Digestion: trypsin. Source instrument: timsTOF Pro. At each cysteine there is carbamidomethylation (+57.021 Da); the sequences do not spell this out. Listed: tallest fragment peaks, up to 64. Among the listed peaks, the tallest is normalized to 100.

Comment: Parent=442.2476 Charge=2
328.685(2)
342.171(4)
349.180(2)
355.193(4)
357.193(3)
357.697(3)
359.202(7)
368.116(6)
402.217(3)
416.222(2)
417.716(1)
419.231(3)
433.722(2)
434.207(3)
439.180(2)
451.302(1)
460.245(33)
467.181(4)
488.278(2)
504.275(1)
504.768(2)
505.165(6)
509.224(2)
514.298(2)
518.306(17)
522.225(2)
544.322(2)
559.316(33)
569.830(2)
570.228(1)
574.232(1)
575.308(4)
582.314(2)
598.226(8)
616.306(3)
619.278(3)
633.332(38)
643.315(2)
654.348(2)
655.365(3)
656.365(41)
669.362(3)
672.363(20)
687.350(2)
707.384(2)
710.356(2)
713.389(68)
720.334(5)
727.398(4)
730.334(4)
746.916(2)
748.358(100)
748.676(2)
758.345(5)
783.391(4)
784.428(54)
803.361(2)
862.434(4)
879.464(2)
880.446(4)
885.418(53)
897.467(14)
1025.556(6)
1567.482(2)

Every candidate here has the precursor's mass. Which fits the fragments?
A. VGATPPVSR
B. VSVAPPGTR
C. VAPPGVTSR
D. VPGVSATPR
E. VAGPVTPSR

Which one? E, VAGPVTPSR.

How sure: 0.99
Assignments:
713.389  y7+
784.428  y8+
656.365  y6+
460.245  y4+
559.316  y5+
359.202  y3+
355.193  int. GPVT
342.171  y3-NH3+
357.193  y7++
328.685  y6++
Probably co-isolated: HDDVMLR [z=2] - b3+ 368.116, y4+ 518.306, b5+ 598.226, y5+ 633.332, y6+ 748.358